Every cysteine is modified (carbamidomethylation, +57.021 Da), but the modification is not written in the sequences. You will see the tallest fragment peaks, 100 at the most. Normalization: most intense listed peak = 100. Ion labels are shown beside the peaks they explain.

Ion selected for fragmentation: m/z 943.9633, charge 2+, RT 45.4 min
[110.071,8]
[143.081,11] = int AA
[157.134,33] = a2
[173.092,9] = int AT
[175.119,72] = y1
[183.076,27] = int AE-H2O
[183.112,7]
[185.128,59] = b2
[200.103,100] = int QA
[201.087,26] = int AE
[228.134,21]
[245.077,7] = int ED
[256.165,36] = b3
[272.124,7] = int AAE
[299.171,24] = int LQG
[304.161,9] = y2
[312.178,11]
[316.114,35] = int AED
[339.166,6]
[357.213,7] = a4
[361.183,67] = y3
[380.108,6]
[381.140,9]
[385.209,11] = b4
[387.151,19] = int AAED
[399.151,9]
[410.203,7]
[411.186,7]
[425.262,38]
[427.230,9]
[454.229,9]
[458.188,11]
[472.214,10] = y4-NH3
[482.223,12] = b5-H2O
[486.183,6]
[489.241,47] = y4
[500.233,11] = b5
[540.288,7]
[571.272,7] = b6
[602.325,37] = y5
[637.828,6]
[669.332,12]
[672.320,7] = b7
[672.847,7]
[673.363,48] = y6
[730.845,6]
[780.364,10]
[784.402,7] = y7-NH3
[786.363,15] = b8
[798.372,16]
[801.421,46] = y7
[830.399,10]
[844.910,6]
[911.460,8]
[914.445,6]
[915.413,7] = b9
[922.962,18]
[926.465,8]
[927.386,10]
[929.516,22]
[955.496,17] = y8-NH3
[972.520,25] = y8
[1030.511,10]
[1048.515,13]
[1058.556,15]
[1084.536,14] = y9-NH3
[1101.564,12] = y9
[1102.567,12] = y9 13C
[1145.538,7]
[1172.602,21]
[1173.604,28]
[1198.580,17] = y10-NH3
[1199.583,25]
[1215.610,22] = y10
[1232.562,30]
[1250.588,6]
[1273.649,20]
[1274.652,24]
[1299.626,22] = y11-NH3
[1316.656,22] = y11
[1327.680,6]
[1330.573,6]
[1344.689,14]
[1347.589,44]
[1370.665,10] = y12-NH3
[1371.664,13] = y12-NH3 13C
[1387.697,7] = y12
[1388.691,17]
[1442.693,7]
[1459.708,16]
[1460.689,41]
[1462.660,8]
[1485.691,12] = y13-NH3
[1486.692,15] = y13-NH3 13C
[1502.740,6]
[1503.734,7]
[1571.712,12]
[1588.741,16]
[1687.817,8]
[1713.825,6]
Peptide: LAAEDATNEK[Carbamyl]QALQGER [firm]
Mods: carbamylation on K10
Monoisotopic mass: 1885.9130 Da
Intensity explained: 59%
Cleavages seen: 15 of 16
From protein: Neurofilament light polypeptide (NEFL, P07196)
Location: 148-164
Protein's organism: Homo sapiens
Precursor neutral mass: 1885.912 Da
Stretches of unproven order: L1-A2

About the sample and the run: Species: Homo sapiens. Sample conditions: clinical group: histologically normal; time: adult; material: frontal cortex; extract: basic reversed-phase peptide fractionation; method: basic reversed-phase fractionation, LTQ Orbitrap Elite; fraction: 16. Protease used: trypsin. Peptide fragmentation: HCD.